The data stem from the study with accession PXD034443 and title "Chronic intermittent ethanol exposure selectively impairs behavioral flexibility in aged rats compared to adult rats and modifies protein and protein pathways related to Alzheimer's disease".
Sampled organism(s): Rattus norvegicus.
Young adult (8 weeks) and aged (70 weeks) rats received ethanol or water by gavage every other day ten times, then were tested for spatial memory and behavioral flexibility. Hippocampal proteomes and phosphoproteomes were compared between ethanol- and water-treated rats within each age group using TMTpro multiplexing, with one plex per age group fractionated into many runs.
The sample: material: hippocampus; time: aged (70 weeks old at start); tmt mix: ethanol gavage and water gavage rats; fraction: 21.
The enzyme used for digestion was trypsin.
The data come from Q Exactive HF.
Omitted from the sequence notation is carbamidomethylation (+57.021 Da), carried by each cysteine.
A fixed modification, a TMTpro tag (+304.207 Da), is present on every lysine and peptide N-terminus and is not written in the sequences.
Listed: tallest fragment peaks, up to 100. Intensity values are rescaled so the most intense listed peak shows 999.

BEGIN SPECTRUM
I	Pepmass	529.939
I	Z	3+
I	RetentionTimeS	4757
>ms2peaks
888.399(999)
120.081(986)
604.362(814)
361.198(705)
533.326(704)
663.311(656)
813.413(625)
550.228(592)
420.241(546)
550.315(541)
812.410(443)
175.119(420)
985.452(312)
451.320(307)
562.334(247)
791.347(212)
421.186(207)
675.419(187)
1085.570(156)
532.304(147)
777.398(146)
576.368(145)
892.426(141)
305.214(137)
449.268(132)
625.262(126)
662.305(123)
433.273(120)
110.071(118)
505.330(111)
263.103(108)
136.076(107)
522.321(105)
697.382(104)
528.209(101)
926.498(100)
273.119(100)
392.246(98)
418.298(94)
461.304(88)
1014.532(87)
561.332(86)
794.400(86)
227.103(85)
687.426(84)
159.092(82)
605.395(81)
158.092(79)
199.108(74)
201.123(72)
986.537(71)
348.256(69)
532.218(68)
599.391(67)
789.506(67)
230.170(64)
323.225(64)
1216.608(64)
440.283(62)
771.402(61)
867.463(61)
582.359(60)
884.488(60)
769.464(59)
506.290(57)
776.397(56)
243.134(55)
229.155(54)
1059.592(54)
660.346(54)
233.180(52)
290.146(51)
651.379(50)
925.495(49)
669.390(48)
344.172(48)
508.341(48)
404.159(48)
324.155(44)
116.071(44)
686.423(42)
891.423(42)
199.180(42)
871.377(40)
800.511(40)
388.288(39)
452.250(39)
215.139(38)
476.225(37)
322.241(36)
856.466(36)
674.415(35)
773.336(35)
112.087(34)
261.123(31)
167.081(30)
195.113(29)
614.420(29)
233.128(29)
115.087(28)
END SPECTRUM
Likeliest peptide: SGTFDLLEMDR (secure)
Molecular formula: C62[13C]7H111N15[15N]2O23S | Intensity explained: 34% | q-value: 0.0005 | Protein: 4'-phosphopantetheine phosphatase (Pank4, Q923S8) | Protein positions: 404-414 | Measured neutral mass: 1586.795 Da | Residues the ladder does not order: none
Peak labels:
- 120.081: imm F
- 663.311: y5
- 550.228: y4
- 550.315: b3
- 812.410: b5
- 175.119: y1
- 421.186: y3
- 532.304: b3-H2O
- 305.214: tag ion
- 449.268: b2
- 522.321: a3
- 697.382: b4
- 273.119: y2-NH3
- 392.246: b1
- 794.400: b5-H2O
- 158.092: y1-NH3
- 532.218: y4-H2O
- 776.397: y6
- 290.146: y2
- 925.495: b6
- 669.390: a4
- 404.159: y3-NH3
- 891.423: y7
- 112.087: imm R-NH3